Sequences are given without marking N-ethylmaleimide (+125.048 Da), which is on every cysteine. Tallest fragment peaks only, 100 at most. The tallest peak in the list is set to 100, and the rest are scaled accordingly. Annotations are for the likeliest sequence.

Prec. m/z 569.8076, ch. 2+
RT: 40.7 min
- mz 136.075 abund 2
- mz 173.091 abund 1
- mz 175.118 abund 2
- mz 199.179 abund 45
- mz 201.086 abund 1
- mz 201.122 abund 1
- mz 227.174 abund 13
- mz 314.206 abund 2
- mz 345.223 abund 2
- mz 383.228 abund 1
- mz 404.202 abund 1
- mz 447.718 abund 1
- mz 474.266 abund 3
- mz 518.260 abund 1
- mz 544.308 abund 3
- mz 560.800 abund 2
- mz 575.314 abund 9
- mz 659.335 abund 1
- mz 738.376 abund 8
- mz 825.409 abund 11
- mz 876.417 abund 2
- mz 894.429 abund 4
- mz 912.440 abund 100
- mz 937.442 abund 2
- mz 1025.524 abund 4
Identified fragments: 175.118 (y1+ +R); 345.223 (y3+ +VA); 474.266 (y4+ +E); 575.314 (y5+ +T); 738.376 (y6+ +Y); 825.409 (y7+ +S); 912.440 (y8+ +S); 1025.524 (y9+ +I); 227.174 (b2+ +LI); 314.206 (b3+ +S); 404.202 (y7-H2O++); 894.429 (y8-H2O+); 447.718 (y8-H2O++); 383.228 (b4-H2O+); 199.179 (a2+); 560.800 (parent-H2O++); 201.122 (IS internal); 136.075 (Imm-Y)
Peptide: LISSYTEVAR
Confidence: near certain, 99%
Lower-ranked matches: none
Chemical formula: C50H83N13O17
Precursor mass error: -2.1 ppm
Matched intensity: 95%
Measured neutral mass: 1137.601 Da

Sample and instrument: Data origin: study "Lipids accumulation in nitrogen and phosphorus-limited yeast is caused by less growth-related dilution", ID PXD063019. The study covers Yarrowia lipolytica and Rhodotorula toruloides. Recorded for this sample: strain: IFO0880; material: cells; method: label-free data-dependent acquisition, Orbitrap Fusion Lumos. The digest was prepared with trypsin. Which fragmentation method? HCD.